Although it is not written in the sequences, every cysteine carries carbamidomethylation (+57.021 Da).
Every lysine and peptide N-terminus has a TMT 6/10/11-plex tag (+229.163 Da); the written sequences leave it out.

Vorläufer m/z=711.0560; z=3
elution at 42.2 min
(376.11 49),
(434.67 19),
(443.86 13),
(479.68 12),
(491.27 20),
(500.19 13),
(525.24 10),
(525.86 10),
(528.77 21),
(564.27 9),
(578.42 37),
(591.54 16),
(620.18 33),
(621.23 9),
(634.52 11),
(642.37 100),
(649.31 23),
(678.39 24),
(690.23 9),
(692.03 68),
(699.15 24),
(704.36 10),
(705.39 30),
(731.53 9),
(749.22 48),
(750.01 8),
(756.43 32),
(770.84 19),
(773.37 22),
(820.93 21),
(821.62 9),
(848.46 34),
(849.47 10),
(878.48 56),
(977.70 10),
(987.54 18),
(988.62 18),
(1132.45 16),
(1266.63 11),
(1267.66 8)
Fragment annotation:
642.37,b9++
692.03,b10++
878.48,b13++
376.11,y1
749.22,y4
578.42,b8++
848.46,y5
620.18,y3
756.43,b11++
528.77,b7++
820.93,b12++
491.27,y2 or b6-H2O++
1132.45,y8
443.86,b5++
500.19,b6++
849.47,y5 M+1
621.23,y3 M+1
What it could be:
#1 REFHSIGVQVEEDK, probability 99%
Modified residues: only the fixed ones | Chemical formula: C88[13C]8H153N23[15N]2O29 | Calculated monoisotopic mass: 2130.1475 Da | Precursor error: -0.6 ppm | Backbone bonds with an ion: 9 of 13 | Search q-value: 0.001 | Precursor neutral mass: 2130.146 Da | Order not shown by the fragments: R1-S5

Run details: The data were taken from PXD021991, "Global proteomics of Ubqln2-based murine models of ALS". Species in the dataset: Homo sapiens and Mus musculus. Experimental condition: material: hippocampus; tmt channels: Ubqln2 knockout and wild type littermates mixed; method: TMT10-plex SPS-MS3, Orbitrap Fusion; fraction: 1. Cleaved with trypsin. Fragmentation = CID. Fragment tolerance: 0.5 m/z.